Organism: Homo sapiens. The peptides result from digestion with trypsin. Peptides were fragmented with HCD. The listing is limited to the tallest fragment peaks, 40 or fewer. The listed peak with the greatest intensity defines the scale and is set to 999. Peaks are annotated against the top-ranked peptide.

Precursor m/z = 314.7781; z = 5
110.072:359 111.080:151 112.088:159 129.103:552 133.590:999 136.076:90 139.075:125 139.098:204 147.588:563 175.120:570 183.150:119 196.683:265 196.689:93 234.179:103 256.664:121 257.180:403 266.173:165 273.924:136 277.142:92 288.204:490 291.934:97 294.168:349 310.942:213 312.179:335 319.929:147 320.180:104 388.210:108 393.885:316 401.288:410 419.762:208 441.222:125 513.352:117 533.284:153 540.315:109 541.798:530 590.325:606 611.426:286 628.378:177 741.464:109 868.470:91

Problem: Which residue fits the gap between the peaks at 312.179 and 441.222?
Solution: The gap comes to 129.043. The residue that fits is glutamate (E), residue mass 129.043.

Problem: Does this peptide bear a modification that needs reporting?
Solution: No modification to report.

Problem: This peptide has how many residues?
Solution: Number of residues: 12.

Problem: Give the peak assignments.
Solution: 110.07 [imm. H], 112.09 [imm. R-NH3], 139.08 [b2-NH3^2+], 147.59 [b2^2+], 175.12 [y1], 266.17 [a2], 277.14 [b2-NH3], 294.17 [b2], 312.18 [y2], 393.89 [y9^3+], 441.22 [y3], 533.28 [y8-NH3^2+], 541.80 [y8^2+], 590.33 [y9^2+]

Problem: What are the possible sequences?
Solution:
1. RHPPFRLPQEHR | high, 99%

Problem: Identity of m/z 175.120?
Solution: That's y1 at m/z 175.120, in other words the last residue (R), charge 1+.

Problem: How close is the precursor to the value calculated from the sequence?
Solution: The error is +6.6 ppm relative to the theoretical m/z of 314.7760.

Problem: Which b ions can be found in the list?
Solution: b2.

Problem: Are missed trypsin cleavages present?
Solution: 2, located after R1 and R6.